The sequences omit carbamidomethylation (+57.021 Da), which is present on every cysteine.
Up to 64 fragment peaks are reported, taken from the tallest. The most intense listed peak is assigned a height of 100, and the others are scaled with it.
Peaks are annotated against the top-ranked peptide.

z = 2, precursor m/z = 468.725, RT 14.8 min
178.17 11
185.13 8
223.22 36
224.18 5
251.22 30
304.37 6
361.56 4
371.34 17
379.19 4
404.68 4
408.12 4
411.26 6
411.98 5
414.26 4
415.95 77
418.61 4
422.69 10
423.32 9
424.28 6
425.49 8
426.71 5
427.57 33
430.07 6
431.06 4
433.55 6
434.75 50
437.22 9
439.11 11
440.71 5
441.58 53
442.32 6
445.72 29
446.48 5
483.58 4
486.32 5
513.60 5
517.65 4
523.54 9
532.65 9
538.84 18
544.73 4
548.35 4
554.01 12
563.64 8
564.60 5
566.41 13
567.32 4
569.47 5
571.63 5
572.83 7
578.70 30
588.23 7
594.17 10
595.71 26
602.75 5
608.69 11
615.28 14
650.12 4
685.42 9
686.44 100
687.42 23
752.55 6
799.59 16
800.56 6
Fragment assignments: 371.34: y3 +ADR[Label:13C(6)15N(4)] | 486.32: y4 +D | 615.28: y5 +E | 686.44: y6 +A | 799.59: y7 +I | 251.22: b2 +HI | 566.41: b5 +AED | 752.55: b7 +AD | 304.37: b3-H2O | 548.35: b5-H2O | 223.22: a2 | 423.32: a4 | 567.32: b5 iso1 | 687.42: y6 iso1 | 800.56: y7 iso1
Candidate: HIAEDADR[Label:13C(6)15N(4)] (very strong, 99%)
Modifications: a heavy SILAC label on R8 | Explained intensity: 33% | Cleavages seen: 6 of 7 | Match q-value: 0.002 | Measured neutral mass: 935.435 Da

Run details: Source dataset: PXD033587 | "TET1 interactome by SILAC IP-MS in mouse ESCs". Organism: Mus musculus. Digestion: trypsin. The measurements used LTQ Orbitrap Velos as the mass spectrometer and CID for fragmentation. Fragment m/z values are accurate only to about 0.5.